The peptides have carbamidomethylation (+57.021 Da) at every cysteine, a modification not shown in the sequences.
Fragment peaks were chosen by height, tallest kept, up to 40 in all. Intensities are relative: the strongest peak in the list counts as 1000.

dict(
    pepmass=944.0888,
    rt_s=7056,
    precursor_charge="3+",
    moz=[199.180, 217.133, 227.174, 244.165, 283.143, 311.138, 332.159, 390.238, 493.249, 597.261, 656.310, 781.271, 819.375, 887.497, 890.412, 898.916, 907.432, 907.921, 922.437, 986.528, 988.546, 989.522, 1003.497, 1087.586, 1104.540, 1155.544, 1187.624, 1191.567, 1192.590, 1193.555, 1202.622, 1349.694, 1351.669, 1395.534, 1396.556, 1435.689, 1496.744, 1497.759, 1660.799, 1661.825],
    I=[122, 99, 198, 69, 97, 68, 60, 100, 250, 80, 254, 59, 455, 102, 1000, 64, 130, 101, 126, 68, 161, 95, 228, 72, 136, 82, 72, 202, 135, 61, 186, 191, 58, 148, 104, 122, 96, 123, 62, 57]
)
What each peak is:
890.412 → y(7)
819.375 → y(6)
656.310 → y(5)
493.249 → y(4)
1003.497 → y(8)
1191.567 → y(10)
1395.534 → b(13)
1104.540 → y(9)
1435.689 → y(12)
597.261 → b(6)-18
332.159 → int(PFS)
Candidates, best first:
  NGENSICFTAGEDPFSTIAYYGFNR | 0.90
PTMs: only the fixed ones
Formula: C125H176N32O42S
Calculated mass: 2829.2341 Da
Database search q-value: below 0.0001
Protein match: 3-oxoacyl-(Acyl-carrier-protein) synthase 2 (BATR1942_00925, A0ABM5LTI8)
Position in protein: 173-197
Neutral mass: 2829.245 Da
Order taken from the database: N1-D13, P14-F15, G22-R25

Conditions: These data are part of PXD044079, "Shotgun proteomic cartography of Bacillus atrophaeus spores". The biological material was derived from Bacillus atrophaeus ATCC 9372. Sample details: strain: ATCC 9372; material: spores; extract: SDS-PAGE single band, trypsin digest. Proteins were digested with trypsin. Instrument of acquisition: Q Exactive HF.